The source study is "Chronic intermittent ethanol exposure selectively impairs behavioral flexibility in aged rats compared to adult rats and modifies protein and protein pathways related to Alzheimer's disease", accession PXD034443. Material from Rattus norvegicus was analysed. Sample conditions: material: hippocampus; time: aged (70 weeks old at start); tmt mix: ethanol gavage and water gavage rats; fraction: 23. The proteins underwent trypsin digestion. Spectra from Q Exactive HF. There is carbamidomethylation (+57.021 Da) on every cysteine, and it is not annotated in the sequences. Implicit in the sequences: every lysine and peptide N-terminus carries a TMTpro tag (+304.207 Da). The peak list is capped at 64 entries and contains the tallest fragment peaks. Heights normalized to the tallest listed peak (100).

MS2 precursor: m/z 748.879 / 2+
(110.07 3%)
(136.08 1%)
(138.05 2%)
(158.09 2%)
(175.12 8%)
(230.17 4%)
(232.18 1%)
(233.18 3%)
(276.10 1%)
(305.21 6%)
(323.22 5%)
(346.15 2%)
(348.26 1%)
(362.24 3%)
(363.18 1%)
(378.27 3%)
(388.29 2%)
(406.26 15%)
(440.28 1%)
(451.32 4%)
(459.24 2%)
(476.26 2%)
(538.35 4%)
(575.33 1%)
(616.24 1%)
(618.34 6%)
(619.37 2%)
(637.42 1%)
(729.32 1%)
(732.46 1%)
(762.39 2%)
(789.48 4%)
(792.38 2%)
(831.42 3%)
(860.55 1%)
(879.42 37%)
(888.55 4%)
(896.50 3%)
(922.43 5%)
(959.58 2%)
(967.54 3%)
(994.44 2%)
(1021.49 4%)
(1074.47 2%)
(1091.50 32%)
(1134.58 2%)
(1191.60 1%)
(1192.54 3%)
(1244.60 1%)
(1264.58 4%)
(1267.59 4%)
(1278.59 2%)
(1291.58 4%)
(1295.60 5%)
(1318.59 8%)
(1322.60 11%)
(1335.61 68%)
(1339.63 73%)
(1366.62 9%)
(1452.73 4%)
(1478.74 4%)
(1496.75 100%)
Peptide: TPDSGCVLGMR
How sure: confident, 99%
PTMs: only the fixed ones | Elemental formula: C55[13C]7H106N16[15N]2O20S2 | Cleavages seen: 10 of 10 | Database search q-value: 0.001 | From protein: ATP-dependent 6-phosphofructokinase, muscle type (Pfkm, P47858) | Protein positions: 704-714 | Species: Rattus norvegicus | Precursor neutral mass: 1495.743 Da | Peptide ends: one end was not made by the enzyme | Order not shown by the fragments: none
Matched peaks:
m/z 158.09: y1-NH3
m/z 175.12: y1
m/z 305.21: whole tag
m/z 346.15: y3-NH3
m/z 363.18: y3
m/z 378.27: a1
m/z 406.26: b1
m/z 459.24: y4-NH3
m/z 476.26: y4
m/z 575.33: y5
m/z 616.24: internal-PDSGCV
m/z 618.34: b3
m/z 762.39: b5
m/z 792.38: y7
m/z 879.42: y8
m/z 922.43: b6
m/z 994.44: y9
m/z 1021.49: b7
m/z 1074.47: y10-NH3
m/z 1091.50: y10
m/z 1134.58: b8
m/z 1191.60: b9
m/z 1496.75: p